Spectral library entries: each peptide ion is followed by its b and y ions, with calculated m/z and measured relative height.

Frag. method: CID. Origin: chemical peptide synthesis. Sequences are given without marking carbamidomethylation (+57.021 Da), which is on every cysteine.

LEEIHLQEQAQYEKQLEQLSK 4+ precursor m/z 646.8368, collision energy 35
243.1339 80 b2
372.1765 20 b3
475.2875 20 y4
487.2875 20 y8(2+)
496.7560 10 b8(2+)
551.8088 10 y9(2+)
560.7853 30 b9(2+)
596.3038 20 b10(2+)
604.3301 30 y5
622.3195 30 b5
623.3110 20 b15(3+)
633.3405 70 y10(2+)
655.0092 10 y16(3+)
660.3331 10 b11(2+)
697.3698 40 y11(2+)
700.6955 160 y17(3+)
717.4141 20 y6
732.8883 120 y12(2+)
735.4036 10 b6
738.3902 220 y18(3+)
781.4044 999 y19(3+)
796.9175 20 y13(2+)
813.4114 20 b20(3+)
824.4186 789 y20(3+)
845.4727 20 y7
861.4388 100 y14(2+)
863.4622 20 b7
870.4336 20 b14(2+)
925.4681 60 y15(2+)
934.4629 30 b15(2+)
973.5677 10 y8
982.0102 50 y16(2+)
992.5048 10 b8
1050.5397 20 y17(2+)
1120.5634 10 b9

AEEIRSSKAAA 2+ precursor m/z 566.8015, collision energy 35
201.0870 110 b2
232.1292 20 y3
330.1296 60 b3
360.2242 30 y4
387.1931 20 b7(2+)
402.2403 200 y8(2+)
443.2137 40 b4
447.2562 30 y5
451.2405 100 b8(2+)
466.7616 280 y9(2+)
486.7591 599 b9(2+)
522.2776 999 b10(2+)
531.2829 250 y10(2+)
534.2882 320 y6
599.3148 90 b5
686.3468 60 b6
690.3893 60 y7
773.3788 130 b7
803.4734 70 y8
901.4738 250 b8
932.5160 50 y9
972.5109 70 b9

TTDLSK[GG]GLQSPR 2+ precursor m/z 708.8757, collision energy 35
272.1717 210 y2
318.1296 160 b3
329.1876 20 y6(2+)
359.2037 669 y3
431.2137 90 b4
450.2565 50 y7(2+)
487.2623 360 y4
493.7725 120 y8(2+)
518.2457 70 b5
550.3146 190 y9(2+)
573.2935 10 b10(2+)
600.3464 180 y5
607.8280 430 y10(2+)
621.8199 10 b11(2+)
657.3679 999 y6
658.3519 270 y11(2+)
760.3835 270 b6
817.4050 70 b7
899.5057 320 y7
930.4891 210 b8
986.5378 500 y8
1058.5476 430 b9
1099.6218 80 y9
1145.5797 190 b10
1214.6488 50 y10
1242.6324 10 b11

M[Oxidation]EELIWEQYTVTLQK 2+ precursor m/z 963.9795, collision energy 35
388.2554 80 y3
406.1279 140 b3
489.3031 370 y4
490.7742 80 y8(2+)
519.2119 210 b4
555.2955 10 y9(2+)
588.3715 120 y5
632.2960 290 b5
648.3351 20 y10(2+)
689.4192 220 y6
704.8772 30 y11(2+)
761.4192 50 y12(2+)
818.3753 220 b6
825.9405 20 y13(2+)
852.4825 150 y7
890.4618 60 y14(2+)
947.4179 300 b7
980.5411 180 y8
1075.4764 70 b8
1109.5837 380 y9
1238.5398 90 b9
1295.6631 999 y10
1339.5875 70 b10
1408.7471 260 y11
1438.6559 170 b11
1521.8312 130 y12
1539.7036 40 b12
1650.8738 20 y13
1652.7876 30 b13
1780.8462 30 b14

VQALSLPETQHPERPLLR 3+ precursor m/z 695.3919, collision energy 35
228.1343 50 b2
299.1714 50 b3
412.2554 30 b4
499.2875 20 b5
612.3715 70 b6
623.8544 20 y10(2+)
651.3461 10 b12(2+)
736.9020 699 y12(2+)
793.9179 170 b14(2+)
836.9601 500 y14(2+)
838.4669 90 b8
893.5021 290 y15(2+)
929.0207 999 y16(2+)
939.5146 20 b9

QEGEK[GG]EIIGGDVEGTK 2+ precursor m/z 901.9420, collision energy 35
305.1819 50 y3
434.2245 40 y4
444.1725 10 b4
533.2930 130 y5
648.3199 40 y6
680.3594 100 y12(2+)
686.3104 20 b5
705.3414 130 y7
744.8807 20 y13(2+)
762.3629 999 y8
773.3914 130 y14(2+)
815.3530 20 b6
828.8892 40 b15(2+)
837.9127 50 y15(2+)
875.4469 509 y9
928.4371 30 b7
988.5309 230 y10
1041.5211 110 b8
1098.5426 20 b9
1117.5735 160 y11
1270.5909 20 b11
1359.7114 40 y12
1369.6594 20 b12
1498.7020 20 b13
1545.7755 20 y14

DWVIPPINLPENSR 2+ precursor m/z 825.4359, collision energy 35
302.1135 110 b2
401.1819 230 b3
514.2660 150 b4
520.2802 10 y9(2+)
568.8066 999 y10(2+)
602.2892 80 y5
625.3486 100 y11(2+)
674.8828 20 y12(2+)
715.3734 20 y6
935.4985 10 b8
1039.5531 30 y9
1048.5826 50 b9
1136.6058 819 y10
1249.6899 40 y11

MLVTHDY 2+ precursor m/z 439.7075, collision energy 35
182.0812 60 y1
245.1318 400 b2
297.1081 30 y2
317.6452 10 y5(2+)
344.2002 80 b3
349.1705 30 b6(2+)
374.1872 10 y6(2+)
434.1670 20 y3
535.2147 220 y4
582.3068 30 b5
634.2831 999 y5
697.3338 50 b6
747.3672 180 y6

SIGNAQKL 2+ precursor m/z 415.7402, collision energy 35
132.1019 30 y1
201.1234 270 b2
258.1448 20 b3
260.1969 100 y2
315.6821 10 y6(2+)
350.1928 60 b7(2+)
372.1878 60 b4
388.2554 40 y3
443.2249 20 b5
459.2926 50 y4
571.2834 50 b6
573.3355 40 y5
630.3569 999 y6
699.3784 100 b7

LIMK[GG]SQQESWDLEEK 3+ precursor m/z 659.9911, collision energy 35
227.1754 60 b2
259.6447 10 y4(2+)
276.1554 10 y2
300.6805 10 b4(2+)
344.1965 10 b5(2+)
358.2159 20 b3
405.1980 20 y3
410.1978 10 y6(2+)
453.7138 10 y7(2+)
472.2551 30 b7(2+)
518.2820 40 y4
536.7764 110 b8(2+)
580.2924 60 b9(2+)
582.2644 50 y9(2+)
600.3538 80 b4
633.3090 90 y5
646.2937 30 y10(2+)
673.3321 10 b10(2+)
687.3858 20 b5
689.8097 100 y11(2+)
730.8456 20 b11(2+)
787.3876 40 b12(2+)
810.8787 140 y12(2+)
815.4444 30 b6
819.3883 70 y6
851.9089 20 b13(2+)
876.3989 999 y13(2+)
906.4203 70 y7
916.4302 40 b14(2+)
932.9409 40 y14(2+)
943.5030 10 b7
1035.4629 30 y8

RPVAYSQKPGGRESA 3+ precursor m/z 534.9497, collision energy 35
337.6847 250 b6(2+)
353.2296 30 b3
401.2143 50 y8(2+)
424.2667 50 b4
465.7614 50 b8(2+)
508.7596 20 y10(2+)
514.2878 50 b9(2+)
519.2521 10 y5
576.2736 50 y6
587.3300 130 b5
673.3264 999 y7
674.3621 400 b6
675.3441 90 y13(2+)
723.8704 90 y14(2+)
801.4213 30 y8
802.4206 450 b7
930.5156 90 b8

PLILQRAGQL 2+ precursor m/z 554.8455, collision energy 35
211.1441 460 b2
260.1605 30 y2
317.1819 30 y3
324.2282 390 b3
361.2396 20 b6(2+)
388.2191 60 y4
393.2350 10 y7(2+)
396.7581 20 b7(2+)
425.2689 60 b8(2+)
437.3122 210 b4
449.7771 50 y8(2+)
489.2982 609 b9(2+)
506.3191 40 y9(2+)
544.3202 190 y5
565.3708 60 b5
672.3787 679 y6
721.4719 220 b6
785.4628 959 y7
792.5090 180 b7
849.5305 110 b8
898.5469 999 y8
977.5891 30 b9
1011.6309 60 y9

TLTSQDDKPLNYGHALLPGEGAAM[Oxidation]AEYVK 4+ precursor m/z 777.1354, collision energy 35
378.6835 20 y6(2+)
409.2445 70 y3
414.2020 70 y7(2+)
449.7206 30 y8(2+)
478.2313 60 y9(2+)
538.2871 90 y4
609.3243 150 y5
619.7897 80 y12(2+)
655.6741 30 b18(3+)
674.6812 20 b19(3+)
676.3317 10 y13(2+)
717.3490 20 b13(2+)
736.7026 220 b21(3+)
756.3597 260 y6
760.3816 160 b22(3+)
761.3312 150 b7
768.3923 70 y15(2+)
784.0607 60 b23(3+)
821.3970 20 b15(2+)
827.3968 320 y7
833.0724 110 b24(3+)
856.7515 40 b25(3+)
865.4326 20 y17(2+)
877.9390 100 b16(2+)
898.4339 40 y8
901.7743 10 y25(3+)
934.4811 999 b17(2+)
946.9642 20 y18(2+)
954.1201 230 b27(3+)
955.4553 120 y9
964.4675 60 y27(3+)
983.0074 10 b18(2+)
987.1429 360 b28(3+)
1011.5182 70 b19(2+)
1076.0394 190 b20(2+)
1104.5502 270 b21(2+)
1140.0687 160 b22(2+)
1141.5194 100 y11
1175.5873 80 b23(2+)
1249.1050 20 b24(2+)
1349.1449 20 b26(2+)
1430.6765 20 b27(2+)